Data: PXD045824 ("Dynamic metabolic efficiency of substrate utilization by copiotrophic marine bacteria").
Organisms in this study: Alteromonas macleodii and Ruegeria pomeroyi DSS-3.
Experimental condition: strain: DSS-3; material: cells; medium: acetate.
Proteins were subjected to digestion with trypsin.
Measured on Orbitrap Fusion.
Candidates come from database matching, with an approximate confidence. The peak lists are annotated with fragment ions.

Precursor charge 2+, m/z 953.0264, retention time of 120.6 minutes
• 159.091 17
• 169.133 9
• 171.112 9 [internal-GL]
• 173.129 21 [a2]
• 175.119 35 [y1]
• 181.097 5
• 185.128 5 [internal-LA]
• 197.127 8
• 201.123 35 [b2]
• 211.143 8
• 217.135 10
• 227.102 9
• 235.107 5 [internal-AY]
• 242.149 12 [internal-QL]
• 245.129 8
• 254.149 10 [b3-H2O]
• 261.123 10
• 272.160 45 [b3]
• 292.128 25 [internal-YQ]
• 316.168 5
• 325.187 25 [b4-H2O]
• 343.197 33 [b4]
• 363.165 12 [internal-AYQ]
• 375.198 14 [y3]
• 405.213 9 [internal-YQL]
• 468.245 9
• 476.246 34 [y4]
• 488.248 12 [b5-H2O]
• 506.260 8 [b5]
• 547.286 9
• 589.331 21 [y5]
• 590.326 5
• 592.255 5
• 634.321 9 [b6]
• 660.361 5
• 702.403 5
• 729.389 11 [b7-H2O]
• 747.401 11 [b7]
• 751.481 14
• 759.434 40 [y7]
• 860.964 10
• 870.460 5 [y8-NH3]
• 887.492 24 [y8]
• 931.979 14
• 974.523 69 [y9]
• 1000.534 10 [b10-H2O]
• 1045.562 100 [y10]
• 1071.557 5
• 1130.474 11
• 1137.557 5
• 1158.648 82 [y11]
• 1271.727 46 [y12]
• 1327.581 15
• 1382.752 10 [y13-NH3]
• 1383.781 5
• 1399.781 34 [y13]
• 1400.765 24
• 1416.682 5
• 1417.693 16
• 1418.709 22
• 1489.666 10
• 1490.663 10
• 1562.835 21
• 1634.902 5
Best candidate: SLAAYQLLASQGLLTAER (prob. 99%)
Modified residues: none; Elemental formula: C84H141N23O27; Theoretical neutral mass: 1904.0367 Da; Error: +0.8 ppm; Share of listed intensity explained: 72%; Bonds covered: 14 of 17; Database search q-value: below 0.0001; Protein match: Type I secretion outer membrane protein, TolC family (SPO1240, Q5LU19); Location: 414-431; Protein's organism: Ruegeria pomeroyi; Measured neutral mass: 1904.038 Da; Order not fixed by the main ion series: S1-L2, G12-L13, A16-E17